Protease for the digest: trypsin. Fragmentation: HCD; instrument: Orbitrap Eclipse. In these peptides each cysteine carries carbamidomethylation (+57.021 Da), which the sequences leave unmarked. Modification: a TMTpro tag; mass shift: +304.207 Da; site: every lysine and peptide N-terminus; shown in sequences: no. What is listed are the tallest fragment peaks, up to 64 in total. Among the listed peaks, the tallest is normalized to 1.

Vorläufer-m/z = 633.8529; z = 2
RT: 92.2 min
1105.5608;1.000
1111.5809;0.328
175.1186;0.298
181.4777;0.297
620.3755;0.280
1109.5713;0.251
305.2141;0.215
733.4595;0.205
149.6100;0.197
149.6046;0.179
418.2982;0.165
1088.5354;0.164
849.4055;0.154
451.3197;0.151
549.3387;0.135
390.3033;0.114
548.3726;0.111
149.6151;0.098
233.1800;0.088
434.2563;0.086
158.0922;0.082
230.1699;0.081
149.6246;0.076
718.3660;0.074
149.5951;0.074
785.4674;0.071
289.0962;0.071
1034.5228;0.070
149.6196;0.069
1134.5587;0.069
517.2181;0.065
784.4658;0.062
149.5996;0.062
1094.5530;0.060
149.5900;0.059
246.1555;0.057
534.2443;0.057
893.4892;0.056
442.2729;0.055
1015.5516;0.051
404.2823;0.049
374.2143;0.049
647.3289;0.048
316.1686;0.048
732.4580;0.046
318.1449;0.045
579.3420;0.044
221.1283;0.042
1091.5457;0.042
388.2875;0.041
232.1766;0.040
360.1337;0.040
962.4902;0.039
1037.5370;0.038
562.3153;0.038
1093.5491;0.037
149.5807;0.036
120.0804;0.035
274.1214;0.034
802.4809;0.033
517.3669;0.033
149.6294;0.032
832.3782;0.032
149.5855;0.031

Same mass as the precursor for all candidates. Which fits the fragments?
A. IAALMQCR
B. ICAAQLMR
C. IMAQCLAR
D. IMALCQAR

IMALCQAR, labeled D. The counts of b and y ions that match are 3 for A, 3 for B, 8 for C and 12 for D.

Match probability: 99%
Annotated peaks: y1 175.1186, y2 246.1555, y3 374.2143, y4 534.2443, y5 647.3289, y6 718.3660, y7 849.4055, b1 418.2982, b2 549.3387, b3 620.3755, b4 733.4595, b5 893.4892, y1-NH3 158.0922, y4-NH3 517.2181, y7-NH3 832.3782, a1 390.3033, internal-MAL 316.1686, internal-CQA 360.1337, intact tag 305.2141